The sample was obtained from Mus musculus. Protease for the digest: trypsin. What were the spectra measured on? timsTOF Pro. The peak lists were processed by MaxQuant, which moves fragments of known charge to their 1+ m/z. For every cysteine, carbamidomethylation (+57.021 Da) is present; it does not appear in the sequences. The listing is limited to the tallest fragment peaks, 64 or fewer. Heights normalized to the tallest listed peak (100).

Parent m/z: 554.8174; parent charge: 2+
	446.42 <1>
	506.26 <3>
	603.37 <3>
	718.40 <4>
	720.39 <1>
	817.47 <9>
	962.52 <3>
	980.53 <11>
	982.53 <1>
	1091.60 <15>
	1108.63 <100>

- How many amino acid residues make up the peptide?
  The peptide has 8 residues.

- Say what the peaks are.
  * 603.37 = y4+
* 718.40 = y5+
* 817.47 = y6+
* 980.53 = y7+
* 506.26 = b4+
* 720.39 = b5+
* 962.52 = b7+
* 1108.63 = precursor+

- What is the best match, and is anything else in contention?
  KYVDK[hydroxyisobutyryl]LEK
Confidence in the match: 0.90

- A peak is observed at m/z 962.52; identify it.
  Identity of m/z 962.52: b7+ - the first 7 residues (KYVDKLE), charge 1+.

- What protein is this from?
  Ubiquitin carboxyl-terminal hydrolase 5 (Usp5, P56399), residues 353 to 360.

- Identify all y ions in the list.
  y4, y5, y6 and y7.

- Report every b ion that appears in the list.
  b4, b5 and b7.